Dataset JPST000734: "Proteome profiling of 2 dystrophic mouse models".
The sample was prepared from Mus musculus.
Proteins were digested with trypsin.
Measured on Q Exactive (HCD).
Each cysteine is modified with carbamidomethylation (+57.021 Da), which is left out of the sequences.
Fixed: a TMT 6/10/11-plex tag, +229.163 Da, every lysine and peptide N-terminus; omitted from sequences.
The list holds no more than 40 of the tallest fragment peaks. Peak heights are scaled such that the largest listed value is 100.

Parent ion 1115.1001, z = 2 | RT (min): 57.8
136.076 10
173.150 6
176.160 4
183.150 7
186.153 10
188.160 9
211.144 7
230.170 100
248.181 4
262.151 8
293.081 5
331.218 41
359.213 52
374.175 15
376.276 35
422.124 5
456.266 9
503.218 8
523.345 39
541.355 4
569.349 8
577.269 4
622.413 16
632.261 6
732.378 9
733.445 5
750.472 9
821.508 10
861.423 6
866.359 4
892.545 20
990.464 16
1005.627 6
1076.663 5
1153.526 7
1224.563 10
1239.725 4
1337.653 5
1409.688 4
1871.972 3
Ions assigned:
mz,ion
376.276,y1
523.345,y2
622.413,y3
750.472,y4
821.508,y5
892.545,y6
1005.627,y7
1076.663,y8
1239.725,y9
359.213,b1
456.266,b2
569.349,b3
732.378,b4
861.423,b5
990.464,b6
1153.526,b7
1224.563,b8
1337.653,b9
733.445,y4-17
331.218,a1
541.355,a3
183.150,int PL-28
211.144,int PL
293.081,int M[Dioxidation]E
374.175,int PLM[Dioxidation]
422.124,int M[Dioxidation]EE
503.218,int PLM[Dioxidation]E
632.261,int PLM[Dioxidation]EE
136.076,imm Y
230.170,cleaved tag
Candidate peptides: {"EPLM[Dioxidation]EEYAIAAQVFK": "good"}
Molecular formula: C96[13C]8H163N19[15N]2O30S; Precursor mass error: +2.3 ppm; Protein: AMP deaminase 1 (Ampd1, Q3V1D3); Residues: 657-671; Neutral mass: 2228.186 Da